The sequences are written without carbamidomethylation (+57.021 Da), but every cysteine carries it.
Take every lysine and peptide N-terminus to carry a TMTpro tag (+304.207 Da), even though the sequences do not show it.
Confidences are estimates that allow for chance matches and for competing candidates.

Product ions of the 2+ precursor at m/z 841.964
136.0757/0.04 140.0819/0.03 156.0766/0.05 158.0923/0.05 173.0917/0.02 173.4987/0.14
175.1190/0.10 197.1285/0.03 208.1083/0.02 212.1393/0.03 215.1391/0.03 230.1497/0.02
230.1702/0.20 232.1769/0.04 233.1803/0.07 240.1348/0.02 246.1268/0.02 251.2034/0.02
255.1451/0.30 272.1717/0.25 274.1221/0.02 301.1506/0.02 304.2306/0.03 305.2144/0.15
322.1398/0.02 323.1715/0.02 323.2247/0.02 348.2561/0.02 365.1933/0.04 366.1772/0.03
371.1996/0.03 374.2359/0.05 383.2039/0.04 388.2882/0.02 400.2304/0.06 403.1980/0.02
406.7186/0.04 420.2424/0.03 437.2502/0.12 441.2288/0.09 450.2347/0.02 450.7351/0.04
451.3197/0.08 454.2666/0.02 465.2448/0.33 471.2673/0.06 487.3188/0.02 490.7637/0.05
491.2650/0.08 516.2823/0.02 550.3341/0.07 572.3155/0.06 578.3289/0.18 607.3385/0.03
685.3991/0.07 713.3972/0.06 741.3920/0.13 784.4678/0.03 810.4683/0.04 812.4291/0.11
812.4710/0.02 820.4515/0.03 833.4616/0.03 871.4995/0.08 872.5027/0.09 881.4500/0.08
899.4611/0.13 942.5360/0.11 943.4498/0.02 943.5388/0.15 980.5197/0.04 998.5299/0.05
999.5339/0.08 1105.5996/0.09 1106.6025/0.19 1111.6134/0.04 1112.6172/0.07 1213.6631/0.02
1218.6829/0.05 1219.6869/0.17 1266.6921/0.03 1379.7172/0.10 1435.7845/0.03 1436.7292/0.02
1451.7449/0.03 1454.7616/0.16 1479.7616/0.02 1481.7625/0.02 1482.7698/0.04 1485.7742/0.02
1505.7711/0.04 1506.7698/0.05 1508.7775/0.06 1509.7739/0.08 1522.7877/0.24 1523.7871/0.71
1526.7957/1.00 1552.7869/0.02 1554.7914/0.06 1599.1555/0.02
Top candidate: CLYASVLTAQPR
Reliability: confident, 99%
Formula: C68[13C]7H124N18[15N]2O21S; Calculated monoisotopic mass: 1681.9146 Da; Bonds covered: 11 of 11; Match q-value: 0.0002; Residues whose order the peaks leave open: none
Peak annotations: 175.12 is y(1)+; 272.17 is y(2)+; 400.23 is y(3)+; 471.27 is y(4)+; 572.32 is y(5)+; 685.40 is y(6)+; 784.47 is y(7)+; 871.50 is y(8)+; 942.54 is y(9)+; 1105.60 is y(10)+; 1218.68 is y(11)+; 465.24 is b(1)+; 578.33 is b(2)+; 741.39 is b(3)+; 812.43 is b(4)+; 899.46 is b(5)+; 998.53 is b(6)+; 1111.61 is b(7)+; 158.09 is y(1)-NH3+; 255.15 is y(2)-NH3+; 383.20 is y(3)-NH3+; 881.45 is b(5)-H2O+; 980.52 is b(6)-H2O+; 437.25 is a(1)+; 550.33 is a(2)+; 713.40 is a(3)+; 301.15 is internal TAQ; 322.14 is internal YAS; 136.08 is imm. Y; 305.21 is tag ion

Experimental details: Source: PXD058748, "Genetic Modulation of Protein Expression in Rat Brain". Source organism: Rattus norvegicus. The protein sample was treated with trypsin for digestion. Spectra from Orbitrap Fusion, fragmentation method HCD.